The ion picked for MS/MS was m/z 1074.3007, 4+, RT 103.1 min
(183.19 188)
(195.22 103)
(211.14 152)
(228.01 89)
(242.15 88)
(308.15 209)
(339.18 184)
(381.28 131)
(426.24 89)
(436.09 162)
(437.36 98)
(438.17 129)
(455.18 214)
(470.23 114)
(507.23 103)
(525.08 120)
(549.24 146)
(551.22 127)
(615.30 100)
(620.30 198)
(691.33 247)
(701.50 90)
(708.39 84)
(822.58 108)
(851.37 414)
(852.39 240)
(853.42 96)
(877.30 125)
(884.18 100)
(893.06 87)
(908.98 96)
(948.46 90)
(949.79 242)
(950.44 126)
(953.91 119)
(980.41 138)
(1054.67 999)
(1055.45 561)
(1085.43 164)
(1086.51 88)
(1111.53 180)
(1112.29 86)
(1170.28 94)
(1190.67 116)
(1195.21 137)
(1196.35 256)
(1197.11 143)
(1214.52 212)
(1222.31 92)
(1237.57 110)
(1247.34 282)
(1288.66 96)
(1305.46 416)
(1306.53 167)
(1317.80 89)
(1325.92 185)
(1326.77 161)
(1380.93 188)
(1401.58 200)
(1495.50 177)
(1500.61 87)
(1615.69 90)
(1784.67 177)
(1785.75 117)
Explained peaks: 438.17 (y3) | 551.22 (y4) | 877.30 (y6) | 1085.43 (y8) | 1214.52 (y9) | 1784.67 (y14) | 893.06 (y14 2+) | 1054.67 (y17 2+) | 1196.35 (y20 2+) | 1325.92 (y23 2+) | 308.15 (b3) | 436.09 (b4) | 549.24 (b5) | 620.30 (b6) | 691.33 (b7) | 851.37 (b8) | 426.24 (b8 2+) | 1305.46 (b12) | 822.58 (b15 2+) | 980.41 (b19 2+) | 1237.57 (y21-H2O 2+) | 948.46 (y7 or b9) | 852.39 (b8 isotope) | 1086.51 (y8 isotope) | 1306.53 (b12 isotope) | 1785.75 (y14 isotope)
Best hit: GHLQIAAC(+57.02)PNQDPLQGTTGLIPLLGIDVWEHAYYLQYK with an M+1 precursor
P(correct): 0.30
Lower-ranked matches: none found
Neutral mass: 4293.174 Da (M+1 peak)

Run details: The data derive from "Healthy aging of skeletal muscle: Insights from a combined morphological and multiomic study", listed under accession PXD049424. The sample comes from Homo sapiens. Recorded for this sample: material: skeletal muscle biopsy; clinical group: healthy (no neuromuscular disorder); extract: whole tissue protein lysate, tryptic digest. The peptides come from proteins digested with trypsin. MS instrument: Orbitrap Fusion Lumos | fragmentation: HCD. Fragments were measured at unit resolution, so match them within 0.5 m/z.